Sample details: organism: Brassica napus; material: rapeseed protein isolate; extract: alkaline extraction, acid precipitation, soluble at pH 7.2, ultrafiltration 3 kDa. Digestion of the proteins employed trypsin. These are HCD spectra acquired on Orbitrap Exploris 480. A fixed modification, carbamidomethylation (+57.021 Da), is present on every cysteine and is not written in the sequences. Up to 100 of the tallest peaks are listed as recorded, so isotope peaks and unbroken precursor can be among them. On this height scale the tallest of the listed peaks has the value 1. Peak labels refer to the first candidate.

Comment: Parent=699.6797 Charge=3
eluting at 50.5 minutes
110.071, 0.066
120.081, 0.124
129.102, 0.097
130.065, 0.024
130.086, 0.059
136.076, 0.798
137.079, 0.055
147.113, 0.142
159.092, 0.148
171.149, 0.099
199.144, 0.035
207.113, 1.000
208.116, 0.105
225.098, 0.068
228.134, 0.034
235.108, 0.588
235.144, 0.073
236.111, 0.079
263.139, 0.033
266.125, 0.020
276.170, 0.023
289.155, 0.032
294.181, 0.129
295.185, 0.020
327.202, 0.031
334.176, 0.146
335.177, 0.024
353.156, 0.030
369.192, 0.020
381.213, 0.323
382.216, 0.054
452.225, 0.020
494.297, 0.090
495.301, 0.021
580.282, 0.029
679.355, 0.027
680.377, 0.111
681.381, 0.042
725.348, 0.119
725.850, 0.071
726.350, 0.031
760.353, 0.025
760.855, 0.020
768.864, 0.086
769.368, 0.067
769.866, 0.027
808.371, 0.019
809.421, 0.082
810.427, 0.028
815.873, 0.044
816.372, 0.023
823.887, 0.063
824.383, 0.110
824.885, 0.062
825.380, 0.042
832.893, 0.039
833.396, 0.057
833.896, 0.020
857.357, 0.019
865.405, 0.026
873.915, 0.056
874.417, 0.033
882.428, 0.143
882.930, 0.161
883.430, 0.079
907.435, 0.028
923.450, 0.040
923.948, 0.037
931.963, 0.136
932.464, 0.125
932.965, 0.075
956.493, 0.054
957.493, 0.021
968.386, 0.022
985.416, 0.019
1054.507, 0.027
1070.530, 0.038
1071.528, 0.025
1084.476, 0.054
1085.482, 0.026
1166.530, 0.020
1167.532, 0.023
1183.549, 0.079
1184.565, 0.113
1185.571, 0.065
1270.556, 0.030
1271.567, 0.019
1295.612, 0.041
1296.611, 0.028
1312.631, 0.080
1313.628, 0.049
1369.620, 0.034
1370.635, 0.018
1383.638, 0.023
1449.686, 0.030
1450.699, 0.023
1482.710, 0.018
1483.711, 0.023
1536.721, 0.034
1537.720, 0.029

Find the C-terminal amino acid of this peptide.
K = lysine.

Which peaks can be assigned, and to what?
* 147.11 = y1
* 294.18 = y2
* 381.21 = y3
* 494.30 = y4
* 680.38 = y5
* 809.42 = y6
* 956.49 = y7
* 1070.53 = y8
* 1184.57 = y9
* 1312.63 = y10
* 1449.69 = y11
* 725.35 = y11++
* 1536.72 = y12
* 768.86 = y12++
* 832.89 = y13++
* 882.43 = y14++
* 931.96 = y15++
* 235.11 = b2
* 334.18 = b3
* 129.10 = y1-H2O
* 130.09 = y1-NH3
* 276.17 = y2-H2O
* 1295.61 = y10-NH3
* 760.35 = y12-NH3++
* 823.89 = y13-H2O++
* 824.38 = y13-NH3++
* 873.92 = y14-NH3++
* 923.45 = y15-NH3++
* 207.11 = a2
* 171.15 = int VV-CO
* 199.14 = int VV
* 225.10 = int SH
* 228.13 = int VQ
* 235.14 = int YV-CO
* 263.14 = int YV
* 266.13 = int HQ
* 327.20 = int VVQ
* 353.16 = int QSH
* 452.23 = int VQSH
* 110.07 = immonium H
* 120.08 = immonium F
* 136.08 = immonium Y
* 159.09 = immonium W
* 137.08 = immonium Y iso1
* 208.12 = a2 iso1
* 236.11 = b2 iso1
* 295.19 = y2 iso1
* 335.18 = b3 iso1
* 382.22 = y3 iso1
* 495.30 = y4 iso1
* 681.38 = y5 iso1
* 725.85 = y11++ iso1
* 726.35 = y11++ iso2
* 760.86 = y12-NH3++ iso1
* 769.37 = y12++ iso1
* 769.87 = y12++ iso2
* 810.43 = y6 iso1
* 824.89 = y13-NH3++ iso1
* 825.38 = y13-NH3++ iso2
* 833.40 = y13++ iso1
* 833.90 = y13++ iso2
* 874.42 = y14-NH3++ iso1
* 882.93 = y14++ iso1
* 883.43 = y14++ iso2
* 923.95 = y15-NH3++ iso1
* 932.46 = y15++ iso1
* 932.97 = y15++ iso2
* 957.49 = y7 iso1
* 1071.53 = y8 iso1
* 1185.57 = y9 iso1
* 1296.61 = y10-NH3 iso1
* 1313.63 = y10 iso1
* 1450.70 = y11 iso1
* 1537.72 = y12 iso1

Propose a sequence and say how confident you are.
#1 AYVVQSHQNNFEWISFK, 0.99

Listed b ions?
b2 and b3.

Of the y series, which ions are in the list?
y1, y2, y3, y4, y5, y6, y7, y8, y9, y10, y11, y12, y13, y14 and y15.

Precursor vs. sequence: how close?
The theoretical m/z is 699.6778, which gives an error of +2.7 ppm.